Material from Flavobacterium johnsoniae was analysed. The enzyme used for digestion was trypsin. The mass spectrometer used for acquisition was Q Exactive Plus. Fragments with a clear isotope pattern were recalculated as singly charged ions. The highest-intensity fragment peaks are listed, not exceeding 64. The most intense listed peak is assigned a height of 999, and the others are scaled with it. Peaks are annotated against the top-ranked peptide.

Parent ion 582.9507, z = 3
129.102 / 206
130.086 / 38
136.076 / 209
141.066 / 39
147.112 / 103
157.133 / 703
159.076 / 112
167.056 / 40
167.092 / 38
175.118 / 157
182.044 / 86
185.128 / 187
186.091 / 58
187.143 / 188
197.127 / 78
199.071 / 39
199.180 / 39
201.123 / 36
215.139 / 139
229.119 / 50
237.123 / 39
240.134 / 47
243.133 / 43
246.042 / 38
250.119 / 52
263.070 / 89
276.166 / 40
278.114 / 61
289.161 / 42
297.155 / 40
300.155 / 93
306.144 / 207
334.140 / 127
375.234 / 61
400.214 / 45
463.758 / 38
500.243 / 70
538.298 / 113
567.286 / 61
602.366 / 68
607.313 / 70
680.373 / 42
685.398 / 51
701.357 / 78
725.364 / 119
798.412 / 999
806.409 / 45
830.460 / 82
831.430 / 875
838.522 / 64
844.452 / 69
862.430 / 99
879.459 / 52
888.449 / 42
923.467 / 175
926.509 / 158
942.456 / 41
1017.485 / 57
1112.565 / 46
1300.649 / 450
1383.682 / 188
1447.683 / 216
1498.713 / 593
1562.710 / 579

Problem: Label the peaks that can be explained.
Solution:
175.118,y1
276.166,y2
375.234,y3
538.298,y4
701.357,y5
798.412,y6
926.509,y7
463.758,y7 2+
1112.565,y8
607.313,y9 2+
1300.649,y10
1447.683,y11
1562.710,y12
185.128,b2
300.155,b3
1383.682,y11-CH4SO
1498.713,y12-CH4SO
157.133,a2
201.123,int(VT)
229.119,int(LD)
263.070,int(DM[Oxidation])
136.076,immonium Y

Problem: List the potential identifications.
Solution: {"ALDM[Oxidation]STE[Carbamidomethyl]KPYYVTR": "probable"}